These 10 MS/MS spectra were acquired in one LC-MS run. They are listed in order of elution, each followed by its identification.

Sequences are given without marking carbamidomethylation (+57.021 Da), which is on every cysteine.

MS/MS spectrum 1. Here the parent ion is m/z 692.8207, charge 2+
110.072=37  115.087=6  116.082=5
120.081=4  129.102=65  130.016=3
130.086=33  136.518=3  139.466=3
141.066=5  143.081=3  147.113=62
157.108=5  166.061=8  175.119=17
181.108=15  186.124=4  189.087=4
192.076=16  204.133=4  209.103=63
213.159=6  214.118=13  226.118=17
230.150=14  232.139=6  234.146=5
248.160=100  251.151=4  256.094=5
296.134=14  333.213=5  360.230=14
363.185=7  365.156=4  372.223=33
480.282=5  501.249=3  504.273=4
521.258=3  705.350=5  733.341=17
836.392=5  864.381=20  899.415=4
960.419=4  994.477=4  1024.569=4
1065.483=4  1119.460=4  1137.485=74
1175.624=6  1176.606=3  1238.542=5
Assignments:
imm F: 120.081
y(1)-H2O: 129.102
y(1)-NH3: 130.086
y(1): 147.113
y(2)-H2O: 230.150
y(2): 248.160
y(3): 363.185
y(5): 521.258
a(6): 705.350
b(6): 733.341
a(7): 836.392
b(7): 864.381
b(10)-H2O: 1119.460
b(10): 1137.485
b(11): 1238.542
Interpretation: RPCFTAMGTDTK - highly likely, 90%
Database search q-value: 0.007

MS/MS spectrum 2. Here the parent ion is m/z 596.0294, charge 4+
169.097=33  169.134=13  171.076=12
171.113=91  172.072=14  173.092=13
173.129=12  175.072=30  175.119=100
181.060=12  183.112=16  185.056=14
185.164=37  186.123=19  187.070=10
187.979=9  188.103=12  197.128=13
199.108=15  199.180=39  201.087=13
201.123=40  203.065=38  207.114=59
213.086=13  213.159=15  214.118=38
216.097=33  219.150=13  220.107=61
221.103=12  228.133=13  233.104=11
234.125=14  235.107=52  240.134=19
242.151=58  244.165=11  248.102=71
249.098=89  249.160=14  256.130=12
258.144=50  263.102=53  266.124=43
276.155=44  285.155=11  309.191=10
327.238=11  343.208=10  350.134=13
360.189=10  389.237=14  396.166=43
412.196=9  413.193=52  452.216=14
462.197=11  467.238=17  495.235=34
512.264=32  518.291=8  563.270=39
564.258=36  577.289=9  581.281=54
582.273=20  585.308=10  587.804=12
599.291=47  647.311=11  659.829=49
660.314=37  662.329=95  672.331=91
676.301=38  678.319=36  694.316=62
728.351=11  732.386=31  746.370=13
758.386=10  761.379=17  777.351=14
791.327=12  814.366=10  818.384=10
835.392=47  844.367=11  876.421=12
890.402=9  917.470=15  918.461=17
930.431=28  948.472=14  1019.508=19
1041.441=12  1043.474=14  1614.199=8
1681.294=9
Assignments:
b(2)-NH3: 249.098
y(2)-H2O: 258.144
b(2): 266.124
y(2): 276.155
int. SFD: 350.134
y(3): 389.237
b(3)-NH3: 396.166
b(3): 413.193
b(4)-NH3: 495.235
b(4): 512.264
y(4): 518.291
b(5)-H2O: 581.281
b(5)-NH3: 582.273
y(10)^2+: 587.804
b(5): 599.291
y(12)^2+: 659.829
b(6)-H2O: 728.351
b(6): 746.370
y(15)^2+: 818.384
b(7)-NH3: 844.367
y(7): 917.470
Interpretation: QHFVSFDSDGSGTVDRQELEK - almost certain, 99%
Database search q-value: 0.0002

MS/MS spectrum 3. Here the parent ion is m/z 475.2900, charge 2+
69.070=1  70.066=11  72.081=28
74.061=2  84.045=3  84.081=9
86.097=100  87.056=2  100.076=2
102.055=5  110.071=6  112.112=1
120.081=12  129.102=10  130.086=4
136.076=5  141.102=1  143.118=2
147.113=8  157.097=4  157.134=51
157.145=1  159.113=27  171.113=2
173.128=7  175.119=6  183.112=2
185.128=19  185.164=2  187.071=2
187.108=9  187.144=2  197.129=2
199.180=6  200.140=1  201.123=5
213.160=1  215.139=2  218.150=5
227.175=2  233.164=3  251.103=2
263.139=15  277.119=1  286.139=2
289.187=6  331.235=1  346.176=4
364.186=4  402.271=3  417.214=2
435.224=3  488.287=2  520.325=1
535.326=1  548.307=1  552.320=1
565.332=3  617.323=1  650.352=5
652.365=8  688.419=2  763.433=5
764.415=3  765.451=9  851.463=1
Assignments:
imm K-NH3: 84.081
imm L/I: 86.097
y(1)-H2O: 129.102
y(1)-NH3: 130.086
imm Y: 136.076
y(1): 147.113
a(2): 157.134
b(2): 185.128
int. IL-CO: 199.180
y(2)-H2O: 200.140
y(2)-NH3: 201.123
y(2): 218.150
int. IL: 227.175
int. SY: 251.103
y(3): 289.187
int. LSY-H2O: 346.176
int. LSY: 364.186
y(4): 402.271
int. SYIA: 435.224
b(5): 548.307
y(5): 565.332
y(6): 652.365
y(7): 765.451
Interpretation: AILSYIAAK - almost certain, 99%
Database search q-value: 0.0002

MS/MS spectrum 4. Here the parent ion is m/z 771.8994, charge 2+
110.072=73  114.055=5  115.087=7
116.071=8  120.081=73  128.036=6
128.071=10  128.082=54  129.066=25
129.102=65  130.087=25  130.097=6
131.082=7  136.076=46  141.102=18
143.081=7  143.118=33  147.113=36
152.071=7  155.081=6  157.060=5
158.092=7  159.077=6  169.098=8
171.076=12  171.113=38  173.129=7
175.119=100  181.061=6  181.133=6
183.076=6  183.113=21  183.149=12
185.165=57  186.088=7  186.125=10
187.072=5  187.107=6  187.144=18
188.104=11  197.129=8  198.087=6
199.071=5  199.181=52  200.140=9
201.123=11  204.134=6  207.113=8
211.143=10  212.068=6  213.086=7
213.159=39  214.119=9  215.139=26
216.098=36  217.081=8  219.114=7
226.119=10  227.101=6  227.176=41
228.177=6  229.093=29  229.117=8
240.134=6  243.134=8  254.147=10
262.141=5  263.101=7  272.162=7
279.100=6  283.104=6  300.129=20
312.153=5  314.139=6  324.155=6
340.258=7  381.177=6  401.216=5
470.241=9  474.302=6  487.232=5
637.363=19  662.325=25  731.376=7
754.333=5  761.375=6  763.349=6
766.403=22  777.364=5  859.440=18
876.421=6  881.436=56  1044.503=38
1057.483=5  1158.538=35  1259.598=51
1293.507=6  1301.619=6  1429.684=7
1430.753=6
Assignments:
imm Y: 136.076
a(2): 143.118
y(1)-NH3: 158.092
b(2): 171.113
y(1): 175.119
int. GIT-H2O: 254.147
int. GIT: 272.162
y(4): 474.302
y(5): 637.363
y(6): 766.403
b(7): 777.364
y(7): 881.436
y(8): 1044.503
y(9): 1158.538
y(10): 1259.598
y(12): 1429.684
Interpretation: IGITNYDEYSLVR - highly likely, 90%
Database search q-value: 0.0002 | Source protein: Talin 1 (TLN1, H0YUF7)

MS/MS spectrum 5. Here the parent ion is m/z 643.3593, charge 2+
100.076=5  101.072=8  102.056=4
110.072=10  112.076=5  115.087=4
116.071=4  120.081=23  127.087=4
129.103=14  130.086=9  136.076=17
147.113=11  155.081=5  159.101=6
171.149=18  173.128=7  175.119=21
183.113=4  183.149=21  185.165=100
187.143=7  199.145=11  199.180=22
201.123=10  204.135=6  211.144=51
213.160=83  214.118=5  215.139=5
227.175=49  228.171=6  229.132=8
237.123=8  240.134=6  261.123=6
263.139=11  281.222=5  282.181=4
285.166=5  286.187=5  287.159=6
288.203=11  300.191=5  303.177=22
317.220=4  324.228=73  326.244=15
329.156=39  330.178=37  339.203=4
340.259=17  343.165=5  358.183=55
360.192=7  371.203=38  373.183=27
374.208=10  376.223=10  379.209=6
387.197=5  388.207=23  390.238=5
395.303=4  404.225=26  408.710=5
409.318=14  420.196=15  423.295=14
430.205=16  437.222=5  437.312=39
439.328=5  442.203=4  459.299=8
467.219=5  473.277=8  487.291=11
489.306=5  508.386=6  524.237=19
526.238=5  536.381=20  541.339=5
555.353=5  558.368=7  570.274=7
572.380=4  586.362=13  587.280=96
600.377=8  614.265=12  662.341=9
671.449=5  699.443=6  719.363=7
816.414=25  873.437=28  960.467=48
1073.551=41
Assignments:
imm F: 120.081
y(1): 175.119
a(2): 185.165
b(2): 213.160
int. VLS-H2O: 282.181
int. VLS: 300.191
b(3): 326.244
y(3): 379.209
y(7)^2+: 408.710
y(8)^2+: 437.222
y(5): 662.341
y(6): 719.363
y(7): 816.414
y(8): 873.437
y(9): 960.467
y(10): 1073.551
Interpretation: IVLSGPGPWGFR - almost certain, 99%
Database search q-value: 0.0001 | Source protein: PDZ and LIM domain 1 (PDLIM1, H0Z9V6)

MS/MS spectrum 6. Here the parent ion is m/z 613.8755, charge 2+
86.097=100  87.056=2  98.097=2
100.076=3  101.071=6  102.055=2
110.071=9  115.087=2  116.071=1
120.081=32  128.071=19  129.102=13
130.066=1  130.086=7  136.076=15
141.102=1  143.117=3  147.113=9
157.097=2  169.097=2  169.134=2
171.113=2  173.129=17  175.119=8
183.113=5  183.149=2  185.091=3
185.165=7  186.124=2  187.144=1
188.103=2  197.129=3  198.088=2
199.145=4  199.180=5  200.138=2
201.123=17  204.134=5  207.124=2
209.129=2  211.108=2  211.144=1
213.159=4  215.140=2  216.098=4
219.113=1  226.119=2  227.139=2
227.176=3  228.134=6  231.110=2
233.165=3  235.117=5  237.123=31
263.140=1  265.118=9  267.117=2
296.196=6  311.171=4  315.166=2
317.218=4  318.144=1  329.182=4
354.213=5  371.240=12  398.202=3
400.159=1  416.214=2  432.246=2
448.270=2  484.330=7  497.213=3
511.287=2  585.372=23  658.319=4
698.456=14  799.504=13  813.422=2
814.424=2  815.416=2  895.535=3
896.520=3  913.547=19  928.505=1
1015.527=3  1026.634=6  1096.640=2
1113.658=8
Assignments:
imm L/I: 86.097
imm N: 87.056
int. PV-CO: 169.134
a(2): 173.129
y(1): 175.119
b(2)-H2O: 183.113
int. LP-CO: 183.149
int. TL-CO: 187.144
int. NT-CO: 188.103
int. PV: 197.129
int. NT-H2O: 198.088
int. LN-CO: 200.138
b(2): 201.123
int. LP: 211.144
int. TL: 215.140
int. NT: 216.098
int. LN: 228.134
b(3)-H2O: 296.196
int. LNT-H2O: 311.171
int. SLN: 315.166
int. LNT: 329.182
y(3)-NH3: 354.213
y(3): 371.240
int. SLNT: 416.214
y(8)-H2O^2+: 448.270
b(5)-H2O: 511.287
y(5): 585.372
y(6): 698.456
y(7): 799.504
y(8)-H2O: 895.535
y(8)-NH3: 896.520
y(8): 913.547
y(9): 1026.634
y(10)-NH3: 1096.640
y(10): 1113.658
Interpretation: ISLNTLTLPVR - almost certain, 99%
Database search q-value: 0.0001

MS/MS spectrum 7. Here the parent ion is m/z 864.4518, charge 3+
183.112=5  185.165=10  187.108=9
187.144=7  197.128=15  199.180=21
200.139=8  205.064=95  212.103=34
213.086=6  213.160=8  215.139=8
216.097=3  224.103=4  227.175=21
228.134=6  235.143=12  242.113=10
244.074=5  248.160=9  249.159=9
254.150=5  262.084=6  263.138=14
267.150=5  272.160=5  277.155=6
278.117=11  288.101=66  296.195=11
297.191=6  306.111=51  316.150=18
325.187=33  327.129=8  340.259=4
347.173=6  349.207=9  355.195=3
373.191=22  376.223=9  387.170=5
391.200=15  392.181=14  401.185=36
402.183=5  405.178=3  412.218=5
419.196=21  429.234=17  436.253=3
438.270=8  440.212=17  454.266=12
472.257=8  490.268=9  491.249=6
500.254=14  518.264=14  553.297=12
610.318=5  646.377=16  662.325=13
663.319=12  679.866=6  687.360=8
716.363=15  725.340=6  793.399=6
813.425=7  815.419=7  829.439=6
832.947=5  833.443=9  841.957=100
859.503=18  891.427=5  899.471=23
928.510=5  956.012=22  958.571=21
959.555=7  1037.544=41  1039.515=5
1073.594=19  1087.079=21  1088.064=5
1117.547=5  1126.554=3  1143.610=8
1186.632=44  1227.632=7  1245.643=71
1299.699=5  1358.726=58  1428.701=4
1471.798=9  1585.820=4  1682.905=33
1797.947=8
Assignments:
int. IV-CO: 185.165
int. TI-CO: 187.144
int. TI-H2O: 197.128
int. II-CO: 199.180
int. NI-CO: 200.139
b(2): 205.064
int. PN: 212.103
int. DP: 213.086
int. IV: 213.160
int. TI: 215.139
int. II: 227.175
int. NI: 228.134
int. VY-CO: 235.143
b(3)-CH4SO: 242.113
y(2): 248.160
int. YL-CO: 249.159
int. GTI-H2O: 254.150
int. VY: 263.138
int. GTI: 272.160
int. YL: 277.155
a(3): 278.117
b(3)-H2O: 288.101
b(3): 306.111
int. PNI: 325.187
int. DPN: 327.129
y(3): 349.207
b(4)-CH4SO: 355.195
int. IVY: 376.223
a(4): 391.200
int. YLD: 392.181
b(4)-H2O: 401.185
b(4): 419.196
int. PNII: 438.270
int. LDPN: 440.212
b(5)-CH4SO: 454.266
a(5): 490.268
int. VYLD: 491.249
b(5)-H2O: 500.254
b(5): 518.264
int. PNIIGD: 610.318
y(6): 646.377
b(6)-H2O: 663.319
y(13)^2+: 679.866
y(16)-H2O^2+: 832.947
y(16)-NH3^2+: 833.443
y(16)^2+: 841.957
y(8): 859.503
b(8)-H2O: 891.427
y(17)^2+: 899.471
y(18)^2+: 956.012
y(9): 958.571
y(19)^2+: 1037.544
y(10): 1073.594
y(20)^2+: 1087.079
y(21)^2+: 1143.610
y(12)-H2O: 1227.632
y(12): 1245.643
y(13): 1358.726
y(14): 1471.798
y(16): 1682.905
y(17): 1797.947
Interpretation: M[+15.9949]GTIVYLDPNIIGDDVGRPSLTTK - almost certain, 99%
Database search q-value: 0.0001

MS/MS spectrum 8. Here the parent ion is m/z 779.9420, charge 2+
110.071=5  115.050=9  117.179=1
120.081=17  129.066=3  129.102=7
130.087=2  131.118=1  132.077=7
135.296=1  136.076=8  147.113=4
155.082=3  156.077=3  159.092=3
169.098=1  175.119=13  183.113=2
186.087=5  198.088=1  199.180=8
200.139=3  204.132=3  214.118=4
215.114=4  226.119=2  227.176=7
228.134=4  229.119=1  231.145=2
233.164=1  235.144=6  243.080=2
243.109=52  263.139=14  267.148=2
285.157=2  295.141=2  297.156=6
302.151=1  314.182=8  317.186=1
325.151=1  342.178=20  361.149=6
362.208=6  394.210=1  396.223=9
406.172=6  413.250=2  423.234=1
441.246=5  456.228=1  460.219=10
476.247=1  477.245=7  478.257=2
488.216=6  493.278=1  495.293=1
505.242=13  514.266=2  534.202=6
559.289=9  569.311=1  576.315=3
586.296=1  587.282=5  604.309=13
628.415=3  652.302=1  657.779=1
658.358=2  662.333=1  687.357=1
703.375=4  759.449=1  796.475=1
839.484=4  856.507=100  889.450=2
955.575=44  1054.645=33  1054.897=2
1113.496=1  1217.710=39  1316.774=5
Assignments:
b(2): 115.050
imm Y: 136.076
y(1): 175.119
int. GQ: 186.087
int. LL-CO: 199.180
int. QV-CO: 200.139
a(3): 215.114
int. LL: 227.176
int. QV: 228.134
int. VY-CO: 235.144
b(3): 243.109
int. VY: 263.139
int. GQV: 285.157
a(4): 314.182
b(4)-NH3: 325.151
b(4): 342.178
int. VYV: 362.208
int. PMGGL: 456.228
a(5): 477.245
b(5)-NH3: 488.216
b(5): 505.242
int. PMGGLL: 569.311
a(6): 576.315
b(6)-H2O: 586.296
b(6)-NH3: 587.282
b(6): 604.309
y(6): 628.415
b(7): 703.375
y(7): 759.449
y(8)-NH3: 839.484
y(8): 856.507
y(9): 955.575
y(10): 1054.645
y(11): 1217.710
y(12): 1316.774
Interpretation: GGQVYVVPMGGLLLR - almost certain, 99%
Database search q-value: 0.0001 | Source protein: Proteasome subunit beta (PSMB6, H0ZW29)

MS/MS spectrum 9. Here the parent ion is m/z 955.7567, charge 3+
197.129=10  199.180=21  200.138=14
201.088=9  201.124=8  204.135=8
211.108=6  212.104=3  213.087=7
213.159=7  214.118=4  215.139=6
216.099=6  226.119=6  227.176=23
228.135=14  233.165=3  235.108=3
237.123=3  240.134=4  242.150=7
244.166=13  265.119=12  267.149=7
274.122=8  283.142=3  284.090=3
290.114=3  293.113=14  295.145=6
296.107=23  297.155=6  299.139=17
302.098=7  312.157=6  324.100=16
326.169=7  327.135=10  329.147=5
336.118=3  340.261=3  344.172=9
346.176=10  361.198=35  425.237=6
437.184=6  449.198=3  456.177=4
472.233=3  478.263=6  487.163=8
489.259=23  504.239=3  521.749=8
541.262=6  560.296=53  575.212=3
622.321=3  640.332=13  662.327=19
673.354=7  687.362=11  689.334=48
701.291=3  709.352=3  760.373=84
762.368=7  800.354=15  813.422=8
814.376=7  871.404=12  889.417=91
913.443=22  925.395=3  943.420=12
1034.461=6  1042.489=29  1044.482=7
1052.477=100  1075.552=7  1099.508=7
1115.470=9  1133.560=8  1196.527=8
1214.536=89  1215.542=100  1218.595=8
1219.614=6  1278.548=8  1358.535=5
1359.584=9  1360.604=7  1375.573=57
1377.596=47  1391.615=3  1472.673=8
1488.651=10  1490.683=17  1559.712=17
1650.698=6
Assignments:
b(2): 197.129
int. EA: 201.088
int. LS: 201.124
int. PD: 213.087
int. SQ: 216.099
int. YE-CO: 265.119
int. CL: 274.122
int. YE: 293.113
int. CY-CO: 296.107
int. YY-CO: 299.139
int. EGD: 302.098
b(3): 312.157
int. CY: 324.100
int. PDL: 326.169
int. YY: 327.135
int. EAQ: 329.147
int. GDY: 336.118
y(2)-NH3: 344.172
y(2): 361.198
b(4): 425.237
int. YLC: 437.184
int. YYE: 456.177
y(3)-NH3: 472.233
int. CYY: 487.163
y(3): 489.259
int. PDLSQ: 541.262
y(4): 560.296
b(6)-H2O: 622.321
b(6): 640.332
y(5): 689.334
int. PDLSQC: 701.291
y(6): 760.373
b(7): 800.354
y(7)-H2O: 871.404
y(7): 889.417
b(8): 913.443
y(8)-H2O: 1034.461
b(9): 1042.489
y(8): 1052.477
b(10): 1099.508
b(11)-H2O: 1196.527
b(11): 1214.536
y(9): 1215.542
y(10)-NH3: 1358.535
b(12)-H2O: 1359.584
y(10): 1375.573
b(12): 1377.596
b(13)-H2O: 1472.673
y(11): 1488.651
b(13): 1490.683
b(14): 1650.698
Interpretation: VPDLSQCLEGDYLCYYEAEAQWR - almost certain, 98%
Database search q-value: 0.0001

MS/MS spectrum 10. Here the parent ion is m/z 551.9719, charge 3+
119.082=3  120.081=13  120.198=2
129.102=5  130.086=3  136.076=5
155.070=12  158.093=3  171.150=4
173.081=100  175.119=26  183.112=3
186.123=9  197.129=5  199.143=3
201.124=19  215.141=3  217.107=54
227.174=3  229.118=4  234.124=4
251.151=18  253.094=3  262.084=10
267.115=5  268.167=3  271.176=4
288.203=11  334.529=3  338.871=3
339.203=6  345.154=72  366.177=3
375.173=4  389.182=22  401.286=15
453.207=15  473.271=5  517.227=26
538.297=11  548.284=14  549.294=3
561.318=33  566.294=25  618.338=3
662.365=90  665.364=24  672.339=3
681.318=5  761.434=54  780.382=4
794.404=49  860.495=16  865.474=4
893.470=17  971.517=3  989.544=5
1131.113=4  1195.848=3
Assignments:
y(1)-NH3: 158.093
int. VV-CO: 171.150
y(1): 175.119
int. SI-H2O: 183.112
int. VV: 199.143
int. SI: 201.124
int. LL: 227.174
int. VE: 229.118
b(2): 251.151
int. HD: 253.094
int. TC: 262.084
y(2)-NH3: 271.176
y(2): 288.203
b(3): 366.177
int. TCL: 375.173
y(3): 401.286
b(4): 453.207
b(10)-H2O^2+: 538.297
b(5)-H2O: 548.284
y(4): 561.318
b(5): 566.294
y(5): 662.365
b(6): 665.364
y(6): 761.434
b(7): 794.404
y(7): 860.495
a(8): 865.474
b(8): 893.470
y(8): 989.544
Interpretation: LHDSIVEVVTCLLR - almost certain, 99%
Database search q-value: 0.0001 | Source protein: Dynamin-1-like protein (DNM1L, A0A674HUT3)

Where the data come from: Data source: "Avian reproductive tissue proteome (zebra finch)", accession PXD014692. The sample was taken from Taeniopygia guttata. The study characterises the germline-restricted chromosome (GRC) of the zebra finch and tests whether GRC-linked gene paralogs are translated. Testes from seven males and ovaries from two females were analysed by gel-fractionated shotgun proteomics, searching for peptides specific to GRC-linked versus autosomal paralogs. Gonads dounced in RIPA buffer, 150 µg protein run on NuPAGE gel, 4 molecular-weight fractions per sample, in-gel trypsin digestion, StageTip desalting; EASY-nLC 1200 C18 215-min gradient, Q Exactive HF Top20 DDA, MaxQuant LFQ. The sample: run type: fraction series; extract: RIPA buffer protein extract, SDS-PAGE in-gel tryptic digest. The digesting enzyme was trypsin. Ions fragmented via HCD.